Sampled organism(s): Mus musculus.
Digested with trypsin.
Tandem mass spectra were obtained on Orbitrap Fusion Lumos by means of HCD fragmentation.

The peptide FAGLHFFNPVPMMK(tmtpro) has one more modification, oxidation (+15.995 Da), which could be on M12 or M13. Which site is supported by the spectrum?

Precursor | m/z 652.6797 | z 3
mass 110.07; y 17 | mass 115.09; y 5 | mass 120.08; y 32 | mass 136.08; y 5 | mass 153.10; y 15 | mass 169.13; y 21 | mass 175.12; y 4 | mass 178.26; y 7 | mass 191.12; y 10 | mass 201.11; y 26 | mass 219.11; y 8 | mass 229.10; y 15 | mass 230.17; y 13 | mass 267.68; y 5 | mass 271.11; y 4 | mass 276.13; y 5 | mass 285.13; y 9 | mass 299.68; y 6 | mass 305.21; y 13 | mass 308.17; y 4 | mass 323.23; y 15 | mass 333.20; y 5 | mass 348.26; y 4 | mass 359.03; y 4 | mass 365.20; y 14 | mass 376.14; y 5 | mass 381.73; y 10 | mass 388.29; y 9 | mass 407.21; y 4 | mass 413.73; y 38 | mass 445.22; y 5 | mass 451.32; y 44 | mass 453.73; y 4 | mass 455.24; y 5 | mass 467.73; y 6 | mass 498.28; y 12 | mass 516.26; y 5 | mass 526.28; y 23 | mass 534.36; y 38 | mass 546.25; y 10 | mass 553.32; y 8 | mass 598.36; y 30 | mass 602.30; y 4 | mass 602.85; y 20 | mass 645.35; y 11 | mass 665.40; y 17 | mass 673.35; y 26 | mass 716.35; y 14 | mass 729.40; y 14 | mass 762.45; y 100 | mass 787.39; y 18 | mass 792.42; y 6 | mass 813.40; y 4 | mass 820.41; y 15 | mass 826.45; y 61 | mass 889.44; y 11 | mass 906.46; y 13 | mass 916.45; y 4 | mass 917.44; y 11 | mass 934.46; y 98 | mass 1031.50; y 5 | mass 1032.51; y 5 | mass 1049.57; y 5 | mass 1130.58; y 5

M13 carries the modification: FAGLHFFNPVPMM(ox)K(tmtpro). Putting the modification on M13 matches y(2)++ at 299.68 and y(2) at 598.36; putting it on M12 does not.

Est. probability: 99%
Annotated peaks: y(4)-CH4SO = 762.45; b(8) = 934.46; y(4) = 826.45; y(1) = 451.32; y(4)++ = 413.73; y(2)-CH4SO = 534.36; immonium F = 120.08; y(2) = 598.36; b(6) = 673.35; internal-PM-CO = 201.11; b(5) = 526.28; y(3)-CH4SO = 665.40; immonium H = 110.07; b(7) = 820.41; internal-PM = 229.10; y(3) = 729.40; y(3)++ = 365.20; cleaved tag = 305.21; a(8) = 906.46; a(5) = 498.28; b(8)-NH3 = 917.44; a(6) = 645.35; internal-HFFN = 546.25; y(4)-CH4SO++ = 381.73; a(2) = 191.12; internal-HF = 285.13; b(2) = 219.11; y(2)++ = 299.68; a(7) = 792.42; b(8)++ = 467.73; b(10) = 1130.58; internal-PMM(ox) = 376.14; y(2)-CH4SO++ = 267.68; internal-GLHF = 455.24; b(9)++ = 516.26; y(3)-CH4SO++ = 333.20; b(3) = 276.13; internal-GLH = 308.17; b(8)-H2O = 916.45